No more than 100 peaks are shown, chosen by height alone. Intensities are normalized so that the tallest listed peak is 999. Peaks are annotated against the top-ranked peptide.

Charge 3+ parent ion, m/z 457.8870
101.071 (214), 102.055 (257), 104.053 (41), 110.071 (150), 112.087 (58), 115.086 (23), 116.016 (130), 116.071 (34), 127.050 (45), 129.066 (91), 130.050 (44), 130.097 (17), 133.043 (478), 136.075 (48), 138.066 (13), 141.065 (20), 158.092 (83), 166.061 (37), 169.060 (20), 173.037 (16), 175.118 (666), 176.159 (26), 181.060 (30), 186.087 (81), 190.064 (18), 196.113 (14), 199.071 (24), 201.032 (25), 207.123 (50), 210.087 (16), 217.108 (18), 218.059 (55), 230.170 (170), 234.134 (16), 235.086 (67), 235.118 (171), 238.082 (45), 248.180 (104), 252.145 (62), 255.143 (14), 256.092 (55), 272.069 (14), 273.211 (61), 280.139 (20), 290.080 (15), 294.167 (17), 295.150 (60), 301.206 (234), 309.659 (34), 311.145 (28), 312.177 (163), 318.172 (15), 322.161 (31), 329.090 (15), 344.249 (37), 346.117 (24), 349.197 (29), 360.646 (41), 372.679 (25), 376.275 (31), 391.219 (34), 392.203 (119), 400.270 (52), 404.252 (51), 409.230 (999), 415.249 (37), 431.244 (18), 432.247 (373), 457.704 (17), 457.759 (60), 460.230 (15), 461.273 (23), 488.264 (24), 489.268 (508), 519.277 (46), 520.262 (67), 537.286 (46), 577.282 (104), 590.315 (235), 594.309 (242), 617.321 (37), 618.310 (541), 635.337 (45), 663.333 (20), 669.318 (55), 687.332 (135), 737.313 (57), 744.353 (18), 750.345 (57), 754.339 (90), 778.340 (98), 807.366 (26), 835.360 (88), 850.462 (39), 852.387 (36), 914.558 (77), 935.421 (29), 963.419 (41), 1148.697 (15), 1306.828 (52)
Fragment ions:
175.118,y1 +R
312.177,y2 +H
409.230,y3 +P
537.286,y4 +Q
594.309,y5 +G
754.339,y6 +C[Carbamidomethyl]
301.206,b1 +[TMT6plex]-A
432.247,b2 +M
489.268,b3 +G
618.310,b4 +E
778.340,b5 +C[Carbamidomethyl]
835.360,b6 +G
963.419,b7 +Q
158.092,y1-NH3
294.167,y2-H2O
295.150,y2-NH3
391.219,y3-H2O
392.203,y3-NH3
519.277,y4-H2O
520.262,y4-NH3
577.282,y5-NH3
737.313,y6-NH3
273.211,a1
404.252,a2
461.273,a3
590.315,a4
750.345,a5
807.366,a6
935.421,a7
186.087,GQ internal
190.064,C[Carbamidomethyl]G-CO internal
207.123,PH-CO internal
218.059,C[Carbamidomethyl]G internal
235.118,PH internal
272.069,EC[Carbamidomethyl]-H2O internal
290.080,EC[Carbamidomethyl] internal
346.117,C[Carbamidomethyl]GQ internal
101.071,immonium Q
102.055,immonium E
104.053,immonium M
110.071,immonium H
112.087,immonium R-NH3
133.043,immonium C(cam)
230.170,whole tag
Rank 1: [TMT6plex]-AMGEC[Carbamidomethyl]GQPHR (0.99)
Formula: C52[13C]4H91N18[15N]O17S2; Monoisotopic mass: 1370.6386 Da; Intensity explained: 77%; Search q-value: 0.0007; From protein: AAA+ ATPase domain-containing protein (NEMVEDRAFT_v1g135061, A7SWB3); Precursor neutral mass: 1370.639 Da; Order not fixed by the main ion series: none

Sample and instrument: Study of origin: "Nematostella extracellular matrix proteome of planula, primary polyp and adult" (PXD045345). Sampled organism(s): Nematostella vectensis. Sample conditions: material: decellularized mesoglea (extracellular matrix). Proteolytic enzyme: trypsin. Measurements were performed with Q Exactive as the instrument.